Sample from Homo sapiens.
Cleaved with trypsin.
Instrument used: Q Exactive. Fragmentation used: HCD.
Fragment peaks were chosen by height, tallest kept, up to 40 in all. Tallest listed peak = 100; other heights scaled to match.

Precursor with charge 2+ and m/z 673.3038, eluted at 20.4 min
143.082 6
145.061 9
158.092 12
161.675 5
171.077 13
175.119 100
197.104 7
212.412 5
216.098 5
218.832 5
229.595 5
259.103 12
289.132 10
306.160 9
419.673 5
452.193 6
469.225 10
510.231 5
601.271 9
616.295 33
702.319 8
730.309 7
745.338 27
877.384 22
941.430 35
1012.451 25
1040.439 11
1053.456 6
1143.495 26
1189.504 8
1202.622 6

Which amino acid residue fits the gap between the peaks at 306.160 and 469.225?
Gap: 163.065 | Match: tyrosine (Y) | Residue mass: 163.063

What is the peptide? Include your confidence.
SGNEGREFYMR [0.99]

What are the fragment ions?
{"175.119": "y1+", "306.160": "y2+", "469.225": "y3+", "616.295": "y4+", "745.338": "y5+", "145.061": "b2+", "259.103": "b3+", "601.271": "b6+", "730.309": "b7+", "877.384": "b8+", "1040.439": "b9+", "158.092": "y1-NH3+", "289.132": "y2-NH3+", "452.193": "y3-NH3+", "941.430": "y7-NH3+", "702.319": "a7+", "1012.451": "a9+"}

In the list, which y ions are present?
y1, y2, y3, y4 and y5.